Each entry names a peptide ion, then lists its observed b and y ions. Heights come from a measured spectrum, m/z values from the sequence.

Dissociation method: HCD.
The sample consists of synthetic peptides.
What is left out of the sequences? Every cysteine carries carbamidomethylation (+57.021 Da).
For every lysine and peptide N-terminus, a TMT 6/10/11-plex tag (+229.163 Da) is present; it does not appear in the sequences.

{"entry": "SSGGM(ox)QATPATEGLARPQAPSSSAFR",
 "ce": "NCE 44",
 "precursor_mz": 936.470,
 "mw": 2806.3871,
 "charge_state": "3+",
 "peak_list": [[175.119,0.960,"y1"],[317.202,0.410,"b1"],[322.187,0.110,"y2"],[376.190,0.050,"y7++"],[393.224,0.110,"y3"],[404.234,0.240,"b2"],[461.256,0.270,"b3"],[480.257,0.110,"y4"],[518.277,0.840,"b4"],[524.265,0.040,"y10++"],[567.289,0.120,"y5"],[602.315,0.130,"y11++"],[637.834,0.030,"y12++"],[654.321,0.070,"y6"],[665.313,0.140,"b5"],[694.376,0.040,"y13++"],[722.886,0.230,"y14++"],[751.373,0.510,"y7"],[787.408,0.110,"y15++"],[793.371,0.070,"b6"],[822.410,0.240,"y8"],[837.932,0.020,"y16++"],[864.408,0.070,"b7"],[873.450,0.170,"y17++"],[921.977,0.270,"y18++"],[950.469,0.130,"y9"],[965.456,0.050,"b8"],[972.500,0.030,"y19++"],[1008.019,0.050,"y20++"],[1047.522,1.000,"y10"],[1072.048,0.030,"y21++"],[1145.566,0.020,"y22++"]]}

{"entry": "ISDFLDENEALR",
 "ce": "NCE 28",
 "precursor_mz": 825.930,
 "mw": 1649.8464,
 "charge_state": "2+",
 "peak_list": [[175.119,0.470,"y1"],[288.203,0.030,"y2"],[343.254,0.500,"b1"],[359.240,0.250,"y3"],[430.286,0.120,"b2"],[545.313,1.000,"b3"],[602.326,0.190,"y5"],[692.382,0.130,"b4"],[731.368,0.710,"y6"],[805.466,0.200,"b5"],[846.395,0.120,"y7"],[920.493,0.610,"b6"],[959.479,0.060,"y8"],[1049.535,0.150,"b7"],[1106.548,0.480,"y9"],[1163.578,0.030,"b8"],[1221.575,0.030,"y10"],[1308.607,0.220,"y11"],[1363.658,0.050,"b10"],[1476.742,0.070,"b11"]]}

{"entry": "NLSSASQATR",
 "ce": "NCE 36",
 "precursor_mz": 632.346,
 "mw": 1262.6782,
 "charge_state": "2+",
 "peak_list": [[175.119,1.000,"y1"],[344.213,0.760,"b1"],[457.297,0.160,"b2"],[544.329,0.130,"b3"],[631.361,0.360,"b4"],[702.398,0.510,"b5"],[720.363,0.360,"y7"],[789.430,0.520,"b6"],[807.396,0.910,"y8"],[917.489,0.470,"b7"],[920.480,0.510,"y9"],[988.526,0.210,"b8"],[1089.574,0.200,"b9"]]}

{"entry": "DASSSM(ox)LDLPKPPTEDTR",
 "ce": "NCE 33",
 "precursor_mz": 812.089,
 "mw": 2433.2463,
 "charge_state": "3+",
 "peak_list": [[175.119,0.047,"y1"],[276.167,1.000,"y2"],[345.197,0.070,"b1"],[391.194,0.023,"y3"],[416.234,0.047,"b2"],[503.266,0.047,"b3"],[590.298,0.023,"b4"],[635.354,0.209,"y9++"],[677.330,0.047,"b5"],[691.896,0.628,"y10++"],[810.439,0.163,"b11++"],[815.389,0.233,"y7"],[824.366,0.023,"b6"],[1052.477,0.140,"b8"],[1080.051,0.140,"b16++"],[1165.561,0.023,"b9"],[1269.700,0.047,"y9"]]}

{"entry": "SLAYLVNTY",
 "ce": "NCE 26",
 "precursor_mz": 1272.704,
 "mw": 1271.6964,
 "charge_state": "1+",
 "peak_list": [[317.202,0.040,"b1"],[430.286,0.100,"b2"],[501.323,0.260,"b3"],[664.387,0.540,"b4"],[777.471,0.880,"b5"],[876.539,1.000,"b6"],[956.509,0.010,"y8"],[990.582,0.420,"b7"],[1091.630,0.350,"b8"]]}

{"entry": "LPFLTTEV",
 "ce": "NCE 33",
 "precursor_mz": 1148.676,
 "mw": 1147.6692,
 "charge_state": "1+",
 "peak_list": [[343.254,1.000,"b1"],[348.177,0.020,"y3"],[440.307,0.080,"b2"],[449.224,0.030,"y4"],[562.308,0.040,"y5"],[587.375,0.400,"b3"],[700.460,0.390,"b4"],[801.507,0.240,"b5"],[806.429,0.220,"y7"],[902.555,0.100,"b6"],[1031.597,0.160,"b7"]]}

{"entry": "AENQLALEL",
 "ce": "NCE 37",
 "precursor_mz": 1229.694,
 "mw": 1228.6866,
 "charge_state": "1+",
 "peak_list": [[301.207,0.260,"b1"],[430.250,0.380,"b2"],[544.293,0.460,"b3"],[672.351,1.000,"b4"],[785.435,0.580,"b5"],[856.473,0.460,"b6"],[969.557,0.120,"b7"],[1098.599,0.060,"b8"]]}

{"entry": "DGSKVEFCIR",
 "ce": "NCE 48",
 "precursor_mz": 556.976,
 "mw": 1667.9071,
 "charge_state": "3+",
 "peak_list": [[175.119,1.000,"y1"],[288.203,0.160,"y2"],[345.197,0.420,"b1"],[402.219,0.130,"b2"],[423.758,0.630,"b4++"],[448.234,0.100,"y3"],[473.292,0.300,"b5++"],[489.251,0.160,"b3"],[537.813,0.510,"b6++"],[595.302,0.240,"y4"],[611.348,0.060,"b7++"],[634.355,0.030,"y8++"],[662.866,0.050,"y9++"],[724.345,0.070,"y5"],[747.905,0.020,"b9++"],[823.413,0.070,"y6"],[846.509,0.010,"b4"]]}

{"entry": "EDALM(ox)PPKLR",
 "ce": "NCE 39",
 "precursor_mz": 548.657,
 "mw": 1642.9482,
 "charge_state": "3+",
 "peak_list": [[175.119,0.590,"y1"],[288.203,0.060,"y2"],[359.213,0.193,"b1"],[371.760,0.048,"y4++"],[420.287,0.735,"y5++"],[474.240,0.832,"b2"],[493.805,0.036,"y6++"],[545.277,1.000,"b3"],[585.865,0.145,"y8++"],[643.379,0.060,"y9++"],[658.361,0.928,"b4"],[678.883,0.036,"b8++"],[735.426,0.084,"b9++"],[742.514,0.096,"y4"],[805.396,0.096,"b5"],[839.566,0.385,"y5"],[986.602,0.024,"y6"]]}

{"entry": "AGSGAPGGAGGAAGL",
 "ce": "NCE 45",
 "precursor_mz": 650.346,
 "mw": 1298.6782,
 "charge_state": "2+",
 "peak_list": [[132.102,0.080,"y1"],[189.123,0.120,"y2"],[260.160,0.020,"y3"],[301.207,0.050,"b1"],[358.229,0.040,"b2"],[445.261,0.090,"b3"],[502.282,0.340,"b4"],[573.319,1.000,"b5"],[670.372,0.010,"b6"],[727.394,0.080,"b7"],[784.415,0.230,"b8"],[855.452,0.030,"b9"],[912.474,0.020,"b10"],[969.495,0.040,"b11"]]}

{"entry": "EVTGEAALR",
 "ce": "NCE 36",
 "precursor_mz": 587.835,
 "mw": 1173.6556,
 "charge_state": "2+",
 "peak_list": [[175.119,0.710,"y1"],[288.203,0.050,"y2"],[359.213,0.430,"b1"],[430.277,0.460,"y4"],[458.281,0.230,"b2"],[559.320,0.190,"y5"],[616.341,0.340,"y6"],[717.389,0.400,"y7"],[745.393,0.780,"b5"],[816.430,1.000,"b6"],[887.467,0.580,"b7"],[1000.551,0.170,"b8"]]}

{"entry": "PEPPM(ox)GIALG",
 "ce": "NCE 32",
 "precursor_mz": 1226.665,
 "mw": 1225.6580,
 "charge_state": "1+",
 "peak_list": [[327.223,0.010,"b1"],[456.266,1.000,"b2"],[553.318,0.220,"b3"],[650.371,0.030,"b4"],[674.354,0.040,"y7"],[771.407,0.370,"y8"],[797.406,0.050,"b5"],[854.428,0.080,"b6"],[967.512,0.140,"b7"],[1038.549,0.100,"b8"],[1151.633,0.090,"b9"]]}

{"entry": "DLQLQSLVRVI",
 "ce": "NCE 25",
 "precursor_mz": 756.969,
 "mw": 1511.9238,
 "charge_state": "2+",
 "peak_list": [[345.197,0.540,"b1"],[387.271,0.220,"y3"],[458.281,0.180,"b2"],[486.340,0.070,"y4"],[586.340,0.180,"b3"],[641.888,0.810,"b9++"],[686.456,0.180,"y6"],[691.422,1.000,"b10++"],[699.424,0.230,"b4"],[814.515,0.180,"y7"],[827.482,0.190,"b5"],[927.599,0.120,"y8"],[1027.599,0.100,"b7"],[1055.657,0.200,"y9"],[1168.741,0.260,"y10"]]}